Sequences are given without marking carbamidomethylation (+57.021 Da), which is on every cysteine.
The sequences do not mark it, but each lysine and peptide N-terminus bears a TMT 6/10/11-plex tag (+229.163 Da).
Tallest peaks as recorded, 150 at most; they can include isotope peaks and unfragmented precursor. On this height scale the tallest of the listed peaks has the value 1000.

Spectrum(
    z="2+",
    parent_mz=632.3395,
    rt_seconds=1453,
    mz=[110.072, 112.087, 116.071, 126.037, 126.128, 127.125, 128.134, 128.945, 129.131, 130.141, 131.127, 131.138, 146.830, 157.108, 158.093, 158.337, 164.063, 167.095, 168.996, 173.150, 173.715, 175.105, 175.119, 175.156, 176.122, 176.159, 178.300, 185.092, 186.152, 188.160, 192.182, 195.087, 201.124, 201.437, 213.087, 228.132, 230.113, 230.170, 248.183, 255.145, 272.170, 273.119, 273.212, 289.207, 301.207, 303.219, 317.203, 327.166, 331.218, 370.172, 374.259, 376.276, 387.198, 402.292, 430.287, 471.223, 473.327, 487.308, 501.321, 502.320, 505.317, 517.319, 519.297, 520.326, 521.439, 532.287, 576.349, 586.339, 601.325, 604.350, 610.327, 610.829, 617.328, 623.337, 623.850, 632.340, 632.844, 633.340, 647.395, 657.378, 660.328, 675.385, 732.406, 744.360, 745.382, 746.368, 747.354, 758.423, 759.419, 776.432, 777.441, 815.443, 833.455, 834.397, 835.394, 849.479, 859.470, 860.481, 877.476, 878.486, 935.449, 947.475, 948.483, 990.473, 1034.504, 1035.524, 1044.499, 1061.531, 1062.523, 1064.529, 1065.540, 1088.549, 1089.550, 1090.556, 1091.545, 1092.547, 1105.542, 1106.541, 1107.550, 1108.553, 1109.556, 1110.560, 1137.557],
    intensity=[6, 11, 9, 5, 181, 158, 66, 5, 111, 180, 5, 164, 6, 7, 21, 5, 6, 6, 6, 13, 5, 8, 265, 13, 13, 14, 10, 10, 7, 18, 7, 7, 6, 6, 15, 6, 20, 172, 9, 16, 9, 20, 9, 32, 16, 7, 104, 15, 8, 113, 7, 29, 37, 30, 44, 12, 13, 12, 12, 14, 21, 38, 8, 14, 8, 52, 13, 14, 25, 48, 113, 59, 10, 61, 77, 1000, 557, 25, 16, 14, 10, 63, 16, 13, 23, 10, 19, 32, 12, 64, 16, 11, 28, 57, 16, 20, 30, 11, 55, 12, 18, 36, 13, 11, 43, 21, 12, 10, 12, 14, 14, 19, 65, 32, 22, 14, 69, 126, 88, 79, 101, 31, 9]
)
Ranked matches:
1) SISSATTPDR: very high
Modifications: only the fixed ones
Chemical formula: C49[13C]4H91N14[15N]O20
Explained intensity: 72%
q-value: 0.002
Annotated peaks: 175.119: y(1) | 387.198: y(3) | 660.328: y(6) | 747.354: y(7) | 834.397: y(8) | 947.475: y(9) | 317.203: b(1) | 430.287: b(2) | 517.319: b(3) | 604.350: b(4) | 675.385: b(5) | 776.432: b(6) | 877.476: b(7) | 1089.550: b(9) | 157.108: y(1)-H2O | 158.093: y(1)-NH3 | 273.119: y(2)-NH3 | 370.172: y(3)-NH3 | 471.223: y(4)-NH3 | 586.339: b(4)-H2O | 657.378: b(5)-H2O | 758.423: b(6)-H2O | 859.470: b(7)-H2O | 289.207: a(1) | 402.292: a(2) | 647.395: a(5) | 623.337: parent-H2O 2+ | 632.340: parent 2+ | 185.092: int PD-CO | 201.124: int IS | 213.087: int PD | 112.087: imm. R-NH3 | 230.170: whole tag | 126.128: reporter ion | 127.125: reporter ion | 128.134: reporter ion | 129.131: reporter ion | 130.141: reporter ion | 131.138: reporter ion | 176.122: y(1) M+1 | 632.844: parent 2+ M+1 | 633.340: parent 2+ M+2 | 777.441: b(6) M+1 | 835.394: y(8) M+1 | 860.481: b(7)-H2O M+1 | 878.486: b(7) M+1 | 948.483: y(9) M+1 | 1090.556: b(9) M+1

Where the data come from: Species in the dataset: Homo sapiens and Mus musculus. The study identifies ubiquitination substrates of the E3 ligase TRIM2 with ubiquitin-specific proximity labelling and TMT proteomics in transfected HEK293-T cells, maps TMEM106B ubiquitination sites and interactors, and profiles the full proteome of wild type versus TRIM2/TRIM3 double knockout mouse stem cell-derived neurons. Sample conditions: method: TMT isobaric labelling, high pH reversed-phase fractionation, nanoLC-MS/MS DDA; fraction: fraction 7. The protease here was trypsin. The spectra were recorded with HCD fragmentation.